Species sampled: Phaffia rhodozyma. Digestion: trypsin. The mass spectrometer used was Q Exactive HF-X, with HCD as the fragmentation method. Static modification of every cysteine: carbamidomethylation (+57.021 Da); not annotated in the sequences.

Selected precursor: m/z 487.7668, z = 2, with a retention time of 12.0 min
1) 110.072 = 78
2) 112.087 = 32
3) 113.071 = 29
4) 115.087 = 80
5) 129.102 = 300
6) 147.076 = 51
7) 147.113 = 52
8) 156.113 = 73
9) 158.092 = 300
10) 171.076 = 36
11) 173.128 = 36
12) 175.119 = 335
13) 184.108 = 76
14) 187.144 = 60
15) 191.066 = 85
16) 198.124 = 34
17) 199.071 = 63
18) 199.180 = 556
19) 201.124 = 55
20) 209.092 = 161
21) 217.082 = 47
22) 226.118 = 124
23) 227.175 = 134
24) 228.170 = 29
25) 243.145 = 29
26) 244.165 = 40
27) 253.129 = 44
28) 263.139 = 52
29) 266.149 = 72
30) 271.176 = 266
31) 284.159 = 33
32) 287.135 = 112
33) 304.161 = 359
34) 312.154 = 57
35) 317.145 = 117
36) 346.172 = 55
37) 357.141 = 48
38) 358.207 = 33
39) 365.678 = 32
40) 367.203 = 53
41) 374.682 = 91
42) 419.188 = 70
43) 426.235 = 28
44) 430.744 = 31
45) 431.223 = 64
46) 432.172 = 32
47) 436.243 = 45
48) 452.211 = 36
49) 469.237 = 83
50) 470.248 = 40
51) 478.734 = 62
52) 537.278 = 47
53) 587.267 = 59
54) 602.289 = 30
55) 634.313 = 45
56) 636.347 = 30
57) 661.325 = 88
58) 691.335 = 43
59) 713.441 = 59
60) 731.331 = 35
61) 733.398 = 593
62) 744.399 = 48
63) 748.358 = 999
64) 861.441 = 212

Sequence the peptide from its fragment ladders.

Precursor m/z = 487.7668, charge = 2+, neutral mass = 973.519 Da.

y-ion ladder, read starting at the C-terminus, from H2O plus a proton (19.018):
y1 175.119: +156.101 = R
y2 304.161: +129.042 = E
y3 419.188: +115.027 = D
y(n) 661.325: +242.137 = tentatively E + L/I, or K + N, order unknown
y(n) 748.358: +87.033 = S
y(n) 861.441: +113.083 = L/I
Subtract the last y ion from the whole peptide (MH+): 113.09 = L/I

The steps fix LLS<242.137>DER, where a mass stands for residues that they leave open. Mass does not tell L from I, so L stands for either.

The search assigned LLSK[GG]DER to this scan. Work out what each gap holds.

242.137 = K[GG] (calculated 242.138)
Calculated mass 973.519 Da; observed 973.519 Da.

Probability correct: 0.99
Fragment assignments: 175.119 y1; 304.161 y2; 419.188 y3; 661.325 y4; 748.358 y5; 374.682 y5 2+; 861.441 y6; 431.223 y6 2+; 227.175 b2; 158.092 y1-NH3; 287.135 y2-NH3; 731.331 y5-NH3; 365.678 y5-H2O 2+; 199.180 a2; 173.128 LS-CO internal; 201.124 LS internal; 112.087 R-NH3 immonium